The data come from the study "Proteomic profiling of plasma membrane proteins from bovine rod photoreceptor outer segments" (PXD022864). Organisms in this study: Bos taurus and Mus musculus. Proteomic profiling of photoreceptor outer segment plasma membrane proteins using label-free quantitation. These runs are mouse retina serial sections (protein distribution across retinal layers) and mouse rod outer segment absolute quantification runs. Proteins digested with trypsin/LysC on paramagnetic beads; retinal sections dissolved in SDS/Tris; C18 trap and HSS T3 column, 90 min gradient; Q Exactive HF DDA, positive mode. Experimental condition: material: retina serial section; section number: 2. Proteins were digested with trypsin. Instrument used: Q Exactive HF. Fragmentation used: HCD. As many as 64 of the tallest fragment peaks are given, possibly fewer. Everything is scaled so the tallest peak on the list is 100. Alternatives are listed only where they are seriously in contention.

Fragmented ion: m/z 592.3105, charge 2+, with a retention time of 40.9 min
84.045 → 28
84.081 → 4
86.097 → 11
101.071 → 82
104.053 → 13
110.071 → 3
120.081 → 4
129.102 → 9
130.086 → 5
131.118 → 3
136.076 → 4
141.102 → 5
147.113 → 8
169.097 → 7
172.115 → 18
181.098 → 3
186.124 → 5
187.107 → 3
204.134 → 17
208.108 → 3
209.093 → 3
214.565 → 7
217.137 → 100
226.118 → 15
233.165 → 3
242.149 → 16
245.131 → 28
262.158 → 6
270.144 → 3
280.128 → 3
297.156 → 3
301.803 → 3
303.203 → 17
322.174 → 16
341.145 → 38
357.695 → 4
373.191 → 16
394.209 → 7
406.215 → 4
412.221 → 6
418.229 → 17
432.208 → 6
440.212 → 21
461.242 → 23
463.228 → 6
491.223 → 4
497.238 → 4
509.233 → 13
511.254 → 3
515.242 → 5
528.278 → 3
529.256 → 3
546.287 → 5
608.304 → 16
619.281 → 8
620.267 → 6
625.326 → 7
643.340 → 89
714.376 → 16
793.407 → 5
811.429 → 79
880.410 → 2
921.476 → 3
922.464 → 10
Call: MLQPAPQDVGK (prob. 0.99)
Modified residues: none; Monoisotopic mass: 1182.6067 Da; Precursor error: -0.2 ppm; Bonds covered: 9 of 10
Peak assignments:
y1	147.113
y2	204.134
y3	303.203
y4	418.229
y5	546.287
y6	643.340
y6^2	322.174
y7	714.376
y7^2	357.695
y8	811.429
y8^2	406.215
b2	245.131
b3	373.191
y1-H2O	129.102
y1-NH3	130.086
y2-H2O	186.124
y2-NH3	187.107
y5-H2O	528.278
y5-NH3	529.256
y6-H2O	625.326
y9-H2O	921.476
y9-NH3	922.464
y9-H2O^2	461.242
a2	217.137
PA-CO internal	141.102
PA internal	169.097
QP internal	226.118
LQ internal	242.149
QPA internal	297.156
PQD internal	341.145
QPAP internal	394.209
PQDV internal	440.212
PQDVG internal	497.238
PAPQD internal	509.233
PAPQDV internal	608.304
immonium Q-NH3	84.045
immonium K-NH3	84.081
immonium L/I	86.097
immonium Q	101.071
immonium M	104.053